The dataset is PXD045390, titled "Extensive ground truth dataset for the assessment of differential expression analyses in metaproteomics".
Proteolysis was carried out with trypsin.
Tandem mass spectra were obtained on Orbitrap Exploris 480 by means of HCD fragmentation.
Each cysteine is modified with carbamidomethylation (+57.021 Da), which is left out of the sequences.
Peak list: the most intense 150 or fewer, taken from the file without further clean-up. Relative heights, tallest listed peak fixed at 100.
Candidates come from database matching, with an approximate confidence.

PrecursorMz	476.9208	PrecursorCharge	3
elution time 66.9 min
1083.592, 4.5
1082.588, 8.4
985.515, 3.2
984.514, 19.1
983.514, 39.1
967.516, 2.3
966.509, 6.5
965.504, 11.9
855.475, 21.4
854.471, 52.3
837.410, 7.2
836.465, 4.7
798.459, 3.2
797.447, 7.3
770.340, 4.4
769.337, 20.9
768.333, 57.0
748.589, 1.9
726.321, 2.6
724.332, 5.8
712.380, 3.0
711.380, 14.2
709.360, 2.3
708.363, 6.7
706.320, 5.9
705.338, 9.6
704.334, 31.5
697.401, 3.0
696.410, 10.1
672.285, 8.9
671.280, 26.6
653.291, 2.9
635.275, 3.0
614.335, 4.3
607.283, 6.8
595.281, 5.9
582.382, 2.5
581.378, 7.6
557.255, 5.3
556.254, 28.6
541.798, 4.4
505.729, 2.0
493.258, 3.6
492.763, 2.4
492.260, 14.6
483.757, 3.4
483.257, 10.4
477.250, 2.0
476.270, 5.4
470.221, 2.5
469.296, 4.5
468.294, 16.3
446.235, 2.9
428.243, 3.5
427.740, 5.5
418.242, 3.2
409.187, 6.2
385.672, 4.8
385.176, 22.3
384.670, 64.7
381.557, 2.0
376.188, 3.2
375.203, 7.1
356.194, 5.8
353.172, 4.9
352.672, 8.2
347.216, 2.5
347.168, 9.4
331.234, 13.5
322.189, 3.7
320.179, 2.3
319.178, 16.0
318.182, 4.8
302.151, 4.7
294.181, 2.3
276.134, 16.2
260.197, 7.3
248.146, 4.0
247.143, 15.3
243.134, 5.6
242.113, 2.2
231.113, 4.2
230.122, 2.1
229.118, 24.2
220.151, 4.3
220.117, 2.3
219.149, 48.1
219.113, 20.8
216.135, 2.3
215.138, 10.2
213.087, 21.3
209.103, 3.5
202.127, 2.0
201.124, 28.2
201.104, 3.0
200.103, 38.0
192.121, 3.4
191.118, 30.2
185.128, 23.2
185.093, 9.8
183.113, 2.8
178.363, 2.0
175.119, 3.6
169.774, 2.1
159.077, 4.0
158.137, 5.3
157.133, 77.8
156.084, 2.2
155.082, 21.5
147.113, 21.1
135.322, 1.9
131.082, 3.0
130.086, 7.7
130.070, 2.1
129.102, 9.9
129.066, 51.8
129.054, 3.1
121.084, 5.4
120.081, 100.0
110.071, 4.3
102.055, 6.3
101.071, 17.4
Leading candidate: AGAFVEGTDIHALK - confident
Chemical formula: C64H101N17O20
Bond coverage: 12 of 13
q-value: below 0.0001
Peak annotations: a2 101.071 | imm E 102.055 | imm H 110.071 | imm F 120.081 | imm F+i 121.084 | b2 129.066 | y1-18 129.102 | b2+i 130.070 | y1-17 130.086 | y1 147.113 | b3 200.103 | b3+i 201.104 | y2 260.197 | int(GAF) 276.134 | int(AFV) 318.182 | a4 319.178 | a4+i 320.179 | int(IHA) 322.189 | y3 331.234 | b4 347.168 | int(GAFV) 375.203 | int(FVE) 376.188 | a5 418.242 | y8^2 427.740 | y8^2+i 428.243 | b5 446.235 | y4 468.294 | y4+i 469.296 | y9-18^2 483.257 | y9-18^2+i 483.757 | y9^2 492.260 | y9^2+i 492.763 | y10^2 541.798 | y5 581.378 | y5+i 582.382 | y6 696.410 | y7 797.447 | y8-18 836.465 | y8 854.471 | y8+i 855.475 | y9-18 965.504 | y9-18+i 966.509 | y9-18+2i 967.516 | y9 983.514 | y9+i 984.514 | y9+2i 985.515 | y10 1082.588 | y10+i 1083.592
Apparently also in the isolation window: ALPDFSM(ox)R, 2+, precursor 476.73. Ions: y1 175.119 | b2 185.128 | y3 409.187 | y4 556.254 | y5 671.280 | y6 768.333